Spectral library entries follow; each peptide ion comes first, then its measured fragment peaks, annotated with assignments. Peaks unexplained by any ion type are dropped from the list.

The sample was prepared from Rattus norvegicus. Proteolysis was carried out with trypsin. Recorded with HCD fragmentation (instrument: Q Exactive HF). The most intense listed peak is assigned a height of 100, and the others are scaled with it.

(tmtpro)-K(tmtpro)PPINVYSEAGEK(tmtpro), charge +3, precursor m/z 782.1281
136.08,25 = imm Y
305.21,81 = whole tag
308.20,15 = internal PPI
325.19,15 = internal PIN
369.26,37 = b1²⁺
417.79,22 = b2²⁺
422.24,48 = internal PPIN
451.32,98 = y1
521.31,28 = internal PPINV
522.86,28 = b4²⁺
562.35,8 = y2-H2O
579.88,100 = b5²⁺
580.36,7 = y2
629.41,34 = b6²⁺
637.38,55 = y3
684.37,14 = internal PPINVY
708.42,43 = y4
709.52,24 = a1
710.94,16 = b7²⁺
737.52,95 = b1
804.43,17 = y12²⁺
837.46,14 = y5
924.50,30 = y6
1087.56,29 = y7
1607.86,14 = y12
Match probability: 0.99

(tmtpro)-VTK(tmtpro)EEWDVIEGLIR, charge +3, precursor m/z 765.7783
143.12,5 = internal GL-CO
158.09,12 = y1-NH3
159.09,10 = imm W
171.11,4 = internal GL
175.12,84 = y1
185.16,5 = internal VI-CO
187.07,5 = internal EG
213.16,4 = internal VI
243.13,4 = internal IE
271.18,17 = y2-NH3
288.20,9 = y2
300.16,13 = internal IEG
302.11,8 = internal WD
305.21,40 = whole tag
376.29,28 = a1
384.26,3 = y3-NH3
399.22,4 = internal VIEG
401.18,3 = internal WDV
401.29,5 = y3
404.28,48 = b1
413.24,4 = internal IEGL
441.28,7 = y4-NH3
458.31,87 = y4
469.32,5 = b3²⁺
505.33,11 = b2
533.84,10 = b4²⁺
570.32,4 = y5-NH3
587.35,16 = y5
598.36,18 = b5²⁺
691.40,4 = b6²⁺
700.44,15 = y6
748.92,59 = b7²⁺
798.45,21 = b8²⁺
799.50,100 = y7
854.99,4 = b9²⁺
897.50,5 = y8-NH3
914.53,19 = y8
919.52,3 = b10²⁺
946.53,8 = y13²⁺
948.02,4 = b11²⁺
996.06,3 = b12-NH3²⁺
1100.61,27 = y9
1211.64,4 = y10-H2O
1229.65,16 = y10
1340.69,6 = y11-H2O
1358.69,11 = y11
Match probability: 0.99

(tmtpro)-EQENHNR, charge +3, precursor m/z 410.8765
158.09,26 = y1-NH3
175.12,51 = y1
213.61,35 = y3²⁺
262.12,6 = y4-NH3²⁺
270.64,5 = y4²⁺
272.14,9 = y2-NH3
289.16,100 = y2
305.21,11 = whole tag
366.15,3 = internal NHN
409.19,6 = y3-NH3
426.22,32 = y3
434.26,5 = b1
523.24,5 = y4-NH3
540.26,14 = y4
691.36,6 = b3
805.40,5 = b4
Match probability: 0.99